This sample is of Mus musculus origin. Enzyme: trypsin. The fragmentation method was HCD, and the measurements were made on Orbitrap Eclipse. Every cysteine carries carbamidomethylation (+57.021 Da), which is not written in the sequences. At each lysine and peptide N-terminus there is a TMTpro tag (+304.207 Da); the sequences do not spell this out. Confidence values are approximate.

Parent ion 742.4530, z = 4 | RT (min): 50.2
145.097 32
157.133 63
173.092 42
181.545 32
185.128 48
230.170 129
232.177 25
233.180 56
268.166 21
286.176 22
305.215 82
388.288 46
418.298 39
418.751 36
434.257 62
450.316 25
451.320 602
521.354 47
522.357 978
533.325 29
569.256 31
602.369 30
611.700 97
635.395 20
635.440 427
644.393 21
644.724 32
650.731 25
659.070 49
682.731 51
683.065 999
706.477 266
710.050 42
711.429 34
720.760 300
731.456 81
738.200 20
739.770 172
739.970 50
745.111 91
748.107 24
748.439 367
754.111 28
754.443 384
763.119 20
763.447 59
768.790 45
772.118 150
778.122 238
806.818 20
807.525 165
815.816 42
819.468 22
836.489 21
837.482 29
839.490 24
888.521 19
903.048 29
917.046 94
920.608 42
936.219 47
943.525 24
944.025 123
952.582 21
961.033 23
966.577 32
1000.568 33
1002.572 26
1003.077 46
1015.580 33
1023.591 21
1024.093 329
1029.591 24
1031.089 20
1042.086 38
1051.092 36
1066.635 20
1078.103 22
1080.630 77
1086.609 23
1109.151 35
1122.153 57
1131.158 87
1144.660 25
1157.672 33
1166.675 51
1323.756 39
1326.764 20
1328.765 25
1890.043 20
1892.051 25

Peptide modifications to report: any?
No modification to report.

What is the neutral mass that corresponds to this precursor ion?
2965.783 Da, which is the difference m/z − 1.00728 multiplied by 4.

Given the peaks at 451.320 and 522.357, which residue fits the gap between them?
For a gap of 71.037, the match is alanine (A), with residue mass 71.037.

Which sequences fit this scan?
EVFRPLKPAGEVDLTALAK (99%)

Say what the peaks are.
int(TA-CO): 145.10
int(AL-CO): 157.13
int(TA): 173.09
int(AL): 185.13
int(LTA-H2O): 268.17
int(LTA): 286.18
tag ion: 305.22
b4²⁺: 418.75
b1: 434.26
y1: 451.32
y2: 522.36
b2: 533.33
int(PAGEVD): 569.26
b11³⁺: 611.70
y3: 635.44
b12³⁺: 644.72
b13³⁺: 683.07
y4: 706.48
b14³⁺: 720.76
b7-NH3²⁺: 731.46
p-NH3⁴⁺: 738.20
b7²⁺: 739.97
b15³⁺: 754.44
b16³⁺: 778.12
y5: 807.53
b17³⁺: 815.82
b4-NH3: 819.47
b4: 836.49
b18³⁺: 839.49
b11²⁺: 917.05
y6: 920.61
b12²⁺: 966.58
b13-NH3²⁺: 1015.58
b13²⁺: 1024.09
b14²⁺: 1080.63
b15-H2O²⁺: 1122.15
b15²⁺: 1131.16
b16-H2O²⁺: 1157.67
b16²⁺: 1166.68

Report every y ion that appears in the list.
y1, y2, y3, y4, y5 and y6.

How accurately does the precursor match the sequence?
The computed m/z is 742.4519; the error is therefore +1.4 ppm.

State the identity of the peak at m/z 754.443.
m/z 754.443, ion b15³⁺, the first 15 residues (EVFRPLKPAGEVDLT), charge 3+.